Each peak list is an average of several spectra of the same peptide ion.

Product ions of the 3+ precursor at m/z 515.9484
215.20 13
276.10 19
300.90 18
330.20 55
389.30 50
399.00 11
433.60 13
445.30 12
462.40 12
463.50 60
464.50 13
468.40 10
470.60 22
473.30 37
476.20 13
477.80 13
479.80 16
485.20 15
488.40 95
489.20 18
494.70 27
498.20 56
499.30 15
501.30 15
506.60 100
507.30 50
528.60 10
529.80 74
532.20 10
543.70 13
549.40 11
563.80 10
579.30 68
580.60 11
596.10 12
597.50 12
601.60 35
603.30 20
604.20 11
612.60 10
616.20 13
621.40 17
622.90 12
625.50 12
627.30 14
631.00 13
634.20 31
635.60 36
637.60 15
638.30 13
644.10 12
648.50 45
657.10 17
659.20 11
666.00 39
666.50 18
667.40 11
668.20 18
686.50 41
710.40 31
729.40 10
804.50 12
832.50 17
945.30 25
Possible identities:
#1 M[Oxidation]TTEAAPNLLVLTR, secure
Modified residues: oxidation on M1; Theoretical neutral mass: 1544.8232 Da; Intensity explained: 36%; Backbone bonds with an ion: 7 of 13; Protein match: Phosphoglycerate mutase (gpm1, P36623); Location: 1-14; Order not fixed by the main ion series: M1-A6, P7-N8
Interpreted peaks: 276.10: y2; 389.30: y3; 488.40: y4; 601.60: y5; 463.50: y8(2+); 621.40: b6; 832.50: b8; 473.30: b9(2+); 529.80: b10(2+); 579.30: b11(2+); 686.50: b13(2+); 532.20: b5-18; 603.30: b6-18; 489.20: y4 M+1

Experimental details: The sample originates from Schizosaccharomyces pombe. Fragmentation | CID. Fragment masses are of low resolution, good to about 0.5 m/z.